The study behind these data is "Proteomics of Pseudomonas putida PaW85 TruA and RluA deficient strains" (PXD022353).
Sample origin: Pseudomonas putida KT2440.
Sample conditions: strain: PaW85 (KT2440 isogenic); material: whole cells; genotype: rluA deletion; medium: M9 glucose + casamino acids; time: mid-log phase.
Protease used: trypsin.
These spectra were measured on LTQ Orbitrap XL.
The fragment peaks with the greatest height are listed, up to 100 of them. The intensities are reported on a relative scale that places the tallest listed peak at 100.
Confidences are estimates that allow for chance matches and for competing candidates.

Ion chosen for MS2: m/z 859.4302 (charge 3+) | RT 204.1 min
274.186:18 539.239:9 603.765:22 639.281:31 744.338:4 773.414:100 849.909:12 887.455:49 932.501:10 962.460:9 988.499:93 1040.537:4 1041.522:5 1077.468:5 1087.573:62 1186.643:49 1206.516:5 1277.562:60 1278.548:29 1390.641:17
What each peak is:
274.186: y2
539.239: b10++
603.765: b11++
639.281: b12++
744.338: b7
773.414: y7
887.455: y8
962.460: b9
988.499: y9
1077.468: b10
1087.573: y10
1186.643: y11
1206.516: b11
1277.562: b12
1390.641: b13
Proposed peptides:
* GAHLAMYFADEAIVVTNPEVSSVR 0.90
Precursor error: -2.1 ppm
Intensity explained: 90%
Bond coverage: 11 of 23
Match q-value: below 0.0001
Taxon: Pseudomonas putida
Neutral mass: 2575.269 Da